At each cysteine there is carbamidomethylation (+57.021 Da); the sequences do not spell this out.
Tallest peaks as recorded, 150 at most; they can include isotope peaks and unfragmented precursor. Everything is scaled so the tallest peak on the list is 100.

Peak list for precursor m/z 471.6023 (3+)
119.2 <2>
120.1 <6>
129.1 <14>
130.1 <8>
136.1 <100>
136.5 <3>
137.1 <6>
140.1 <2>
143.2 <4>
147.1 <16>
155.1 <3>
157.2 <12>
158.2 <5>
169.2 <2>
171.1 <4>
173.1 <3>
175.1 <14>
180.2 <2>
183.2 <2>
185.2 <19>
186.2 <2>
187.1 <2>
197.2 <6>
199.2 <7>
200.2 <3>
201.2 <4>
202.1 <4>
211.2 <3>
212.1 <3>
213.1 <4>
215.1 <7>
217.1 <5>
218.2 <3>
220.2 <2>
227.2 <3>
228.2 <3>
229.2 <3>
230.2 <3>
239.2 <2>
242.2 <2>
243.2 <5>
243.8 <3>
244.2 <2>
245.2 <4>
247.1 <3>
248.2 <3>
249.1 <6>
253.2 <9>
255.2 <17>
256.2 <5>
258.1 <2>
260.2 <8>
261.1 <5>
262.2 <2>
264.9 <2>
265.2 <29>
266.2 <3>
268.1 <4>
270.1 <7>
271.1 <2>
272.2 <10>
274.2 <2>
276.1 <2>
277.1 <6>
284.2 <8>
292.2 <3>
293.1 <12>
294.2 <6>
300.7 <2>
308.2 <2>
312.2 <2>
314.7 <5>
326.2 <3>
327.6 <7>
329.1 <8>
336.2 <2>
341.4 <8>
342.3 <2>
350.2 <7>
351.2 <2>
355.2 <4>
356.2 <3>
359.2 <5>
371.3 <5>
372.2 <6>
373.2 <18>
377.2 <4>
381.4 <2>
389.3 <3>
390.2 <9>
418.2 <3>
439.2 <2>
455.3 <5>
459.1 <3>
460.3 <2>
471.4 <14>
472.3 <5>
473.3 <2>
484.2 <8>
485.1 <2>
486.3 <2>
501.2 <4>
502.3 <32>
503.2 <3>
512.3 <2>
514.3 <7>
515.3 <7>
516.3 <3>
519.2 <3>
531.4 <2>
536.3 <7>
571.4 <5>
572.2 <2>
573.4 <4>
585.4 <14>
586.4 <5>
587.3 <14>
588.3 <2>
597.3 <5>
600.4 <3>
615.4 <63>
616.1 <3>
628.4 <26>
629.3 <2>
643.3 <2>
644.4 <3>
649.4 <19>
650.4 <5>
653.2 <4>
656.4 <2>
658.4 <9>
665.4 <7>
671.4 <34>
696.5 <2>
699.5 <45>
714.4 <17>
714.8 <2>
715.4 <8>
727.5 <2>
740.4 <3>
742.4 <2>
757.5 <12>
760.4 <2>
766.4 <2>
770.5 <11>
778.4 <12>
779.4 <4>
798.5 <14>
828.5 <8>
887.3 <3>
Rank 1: LRPFNAVIETPR (very high, 99%)
Mods: none | Molecular formula: C64H105N19O17 | Monoisotopic mass: 1411.7936 Da | Mass error: -6.0 ppm | Neutral mass: 1411.785 Da | Residues whose order the peaks leave open: L1-R2, P3-F4
Identified fragments:
120.1: F immonium
157.2: y1-H2O+
175.1: y1+
253.2: b2-NH3+
255.2: y2-NH3+
270.1: b2+
272.2: y2+
341.4: b6-H2O++
373.2: y3+
484.2: y4-H2O+
485.1: y4-H2O+ M+1
502.3: y4+
503.2: y4+ M+1
514.3: b4+
615.4: y5+
628.4: b5+
629.3: b5+ M+1
699.5: b6+
714.4: y6+
798.5: b7+

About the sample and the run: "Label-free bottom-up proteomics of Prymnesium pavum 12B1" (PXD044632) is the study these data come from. Sample: Prymnesium parvum. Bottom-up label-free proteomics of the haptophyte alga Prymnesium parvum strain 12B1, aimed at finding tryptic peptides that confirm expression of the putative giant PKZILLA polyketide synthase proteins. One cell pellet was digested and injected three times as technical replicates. Sample details: strain: 12B1; material: lyophilized cell pellet; extract: tryptic peptides (urea/SDS lysate). Proteolytic enzyme: trypsin. Spectra were acquired by HCD fragmentation; the instrument was Orbitrap Fusion. Low-resolution MS/MS; allow 0.5 m/z on fragment masses.